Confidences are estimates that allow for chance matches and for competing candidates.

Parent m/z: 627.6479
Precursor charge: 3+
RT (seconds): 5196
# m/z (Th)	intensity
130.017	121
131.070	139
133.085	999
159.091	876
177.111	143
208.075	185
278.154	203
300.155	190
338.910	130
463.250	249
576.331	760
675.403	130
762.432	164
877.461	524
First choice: VEALEEFWDSVLSQTK, 0.90
Monoisotopic mass: 1879.9204 Da | Error: +0.8 ppm | Intensity explained: 60% | Bond coverage: 6 of 15 | Protein: Protein STU2 (STU2, P46675) | Organism: Saccharomyces cerevisiae
Ion assignments: y4+ 463.250 | y5+ 576.331 | y6+ 675.403 | y7+ 762.432 | y8+ 877.461 | b3+ 300.155 | immonium W 159.091

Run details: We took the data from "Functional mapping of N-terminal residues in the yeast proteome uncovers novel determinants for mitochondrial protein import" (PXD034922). Taxon: Saccharomyces cerevisiae. Conditions of this sample: strain: BY4741; material: cells; genotype: NAT3-protein A tagged; treatment: bait Nat3p (NatB); extract: IgG affinity purification of translating ribosomes (sel-TRAP). Protein cleavage by trypsin. MS/MS on Q Exactive, fragmentation by HCD.